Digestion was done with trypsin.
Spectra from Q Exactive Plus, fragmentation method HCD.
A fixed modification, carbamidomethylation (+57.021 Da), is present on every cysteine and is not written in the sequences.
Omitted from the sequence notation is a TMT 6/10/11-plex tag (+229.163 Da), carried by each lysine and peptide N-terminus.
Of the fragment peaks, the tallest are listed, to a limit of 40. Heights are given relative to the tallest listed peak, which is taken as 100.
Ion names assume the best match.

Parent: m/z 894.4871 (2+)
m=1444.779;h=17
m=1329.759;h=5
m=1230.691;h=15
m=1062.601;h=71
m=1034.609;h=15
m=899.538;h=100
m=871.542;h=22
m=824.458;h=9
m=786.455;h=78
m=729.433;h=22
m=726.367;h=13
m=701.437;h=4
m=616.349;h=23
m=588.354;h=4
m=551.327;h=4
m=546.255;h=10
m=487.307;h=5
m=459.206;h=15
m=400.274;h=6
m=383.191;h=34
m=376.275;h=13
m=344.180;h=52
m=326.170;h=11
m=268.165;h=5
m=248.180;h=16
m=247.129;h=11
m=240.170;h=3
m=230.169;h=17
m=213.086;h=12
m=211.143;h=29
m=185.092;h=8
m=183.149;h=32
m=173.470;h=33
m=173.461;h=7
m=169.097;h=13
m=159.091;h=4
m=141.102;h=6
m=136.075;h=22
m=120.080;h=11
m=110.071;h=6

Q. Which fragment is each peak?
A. 247.129 = y2+, 344.180 = y3+, 459.206 = y4+, 726.367 = y7+, 400.274 = b2+, 487.307 = b3+, 616.349 = b4+, 729.433 = b5+, 786.455 = b6+, 899.538 = b7+, 1062.601 = b8+, 1230.691 = b10+, 1329.759 = b11+, 1444.779 = b12+, 326.170 = y3-H2O+, 588.354 = a4+, 701.437 = a5+, 871.542 = a7+, 1034.609 = a8+, 141.102 = int(PA-CO), 169.097 = int(PA), 183.149 = int(PL-CO), 185.092 = int(DP-CO), 211.143 = int(PL), 213.086 = int(DP), 268.165 = int(PAV), 383.191 = int(PAVD), 136.075 = Imm-Y, 230.169 = whole tag

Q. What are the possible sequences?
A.
  GISELGIYPAVDPLD (confidence 99%)

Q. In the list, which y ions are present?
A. y2, y3, y4 and y7.

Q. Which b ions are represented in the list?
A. b2, b3, b4, b5, b6, b7, b8, b10, b11 and b12.

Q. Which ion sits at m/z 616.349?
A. Peak at m/z 616.349, assigned b4+: the first 4 residues (GISE), charge 1+.

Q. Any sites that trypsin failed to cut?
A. No missed cleavages.